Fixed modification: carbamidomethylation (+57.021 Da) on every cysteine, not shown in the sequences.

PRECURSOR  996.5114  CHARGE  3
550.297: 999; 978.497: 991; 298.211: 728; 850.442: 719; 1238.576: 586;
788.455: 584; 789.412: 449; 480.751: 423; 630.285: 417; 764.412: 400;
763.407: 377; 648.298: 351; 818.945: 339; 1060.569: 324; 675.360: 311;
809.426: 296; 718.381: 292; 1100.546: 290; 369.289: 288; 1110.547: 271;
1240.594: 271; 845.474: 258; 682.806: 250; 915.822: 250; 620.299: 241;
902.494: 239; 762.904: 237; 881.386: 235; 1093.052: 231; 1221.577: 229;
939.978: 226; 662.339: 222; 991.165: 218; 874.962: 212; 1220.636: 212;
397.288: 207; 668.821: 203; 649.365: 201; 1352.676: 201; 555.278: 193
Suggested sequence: IIAVYDLGGGTFDISILEMQSNVFEVR selected as M+1
Confidence: 85%
Not ruled out: something else 15%
Formula: C135H212N32O42S
Monoisotopic mass: 2985.5158 Da
Bonds covered: 13 of 26
Order taken from the database: I1-A3, V4-D6, G10-T11, F12-L17, F24-R27
Peaks accounted for: [(550.297, "y4"), (649.365, "y5"), (763.407, "y6"), (850.442, "y7"), (978.497, "y8"), (555.278, "y9++"), (1238.576, "y10"), (298.211, "b3"), (675.360, "b6"), (788.455, "b7"), (845.474, "b8"), (902.494, "b9"), (1060.569, "b11"), (480.751, "y8-H2O++"), (764.412, "y6 13C")]

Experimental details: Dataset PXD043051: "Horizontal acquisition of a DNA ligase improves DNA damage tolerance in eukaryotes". Sample: Adineta vaga. The sample: material: whole animal soluble protein extract. The digestion used trypsin. Instrument: timsTOF Pro.